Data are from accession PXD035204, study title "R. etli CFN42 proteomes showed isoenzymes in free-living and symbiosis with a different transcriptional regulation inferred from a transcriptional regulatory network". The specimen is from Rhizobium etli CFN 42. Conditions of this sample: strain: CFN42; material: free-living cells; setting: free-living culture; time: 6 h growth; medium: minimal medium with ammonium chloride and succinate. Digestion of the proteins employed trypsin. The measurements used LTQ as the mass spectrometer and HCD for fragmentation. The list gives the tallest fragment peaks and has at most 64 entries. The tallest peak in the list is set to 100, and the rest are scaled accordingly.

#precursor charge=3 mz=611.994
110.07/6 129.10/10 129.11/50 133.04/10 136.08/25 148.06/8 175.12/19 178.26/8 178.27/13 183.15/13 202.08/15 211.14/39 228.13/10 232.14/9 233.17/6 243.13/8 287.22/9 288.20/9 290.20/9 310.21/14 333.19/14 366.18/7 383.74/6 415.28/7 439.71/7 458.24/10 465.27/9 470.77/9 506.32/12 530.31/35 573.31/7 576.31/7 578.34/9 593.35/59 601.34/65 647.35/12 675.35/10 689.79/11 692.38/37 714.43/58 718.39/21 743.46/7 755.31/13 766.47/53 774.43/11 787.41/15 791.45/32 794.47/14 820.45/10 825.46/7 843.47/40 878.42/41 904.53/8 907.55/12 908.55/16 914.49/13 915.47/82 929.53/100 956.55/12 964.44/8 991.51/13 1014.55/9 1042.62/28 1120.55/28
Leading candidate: LDHPIAAC[+57.0215]LELANQLR
Match confidence: 99%
Modifications: carbamidomethylation on C8; Elemental formula: C79H132N24O24S; Monoisotopic mass: 1832.9567 Da; Share of listed intensity explained: 31%; Backbone bonds with an ion: 11 of 15; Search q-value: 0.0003; Precursor neutral mass: 1832.960 Da
Peak labels:
110.07/6 [immonium H] 129.10/10 [?] 129.11/50 [?] 133.04/10 [immonium C(cam)] 136.08/25 [?] 148.06/8 [?] 175.12/19 [y1] 178.26/8 [?] 178.27/13 [?] 183.15/13 [?] 202.08/15 [?] 211.14/39 [?] 228.13/10 [?] 232.14/9 [?] 233.17/6 [?] 243.13/8 [?] 287.22/9 [?] 288.20/9 [y2] 290.20/9 [?] 310.21/14 [?] 333.19/14 [?] 366.18/7 [b3] 383.74/6 [?] 415.28/7 [?] 439.71/7 [b8(2+)] 458.24/10 [?] 465.27/9 [?] 470.77/9 [?] 506.32/12 [?] 530.31/35 [y4] 573.31/7 [?] 576.31/7 [b5] 578.34/9 [?] 593.35/59 [?] 601.34/65 [y5] 647.35/12 [b6] 675.35/10 [?] 689.79/11 [?] 692.38/37 [?] 714.43/58 [y6] 718.39/21 [b7] 743.46/7 [?] 755.31/13 [?] 766.47/53 [?] 774.43/11 [?] 787.41/15 [?] 791.45/32 [?] 794.47/14 [?] 820.45/10 [?] 825.46/7 [y7-H2O] 843.47/40 [y7] 878.42/41 [b8] 904.53/8 [?] 907.55/12 [?] 908.55/16 [?] 914.49/13 [?] 915.47/82 [?] 929.53/100 [?] 956.55/12 [y8] 964.44/8 [?] 991.51/13 [b9] 1014.55/9 [?] 1042.62/28 [?] 1120.55/28 [b10]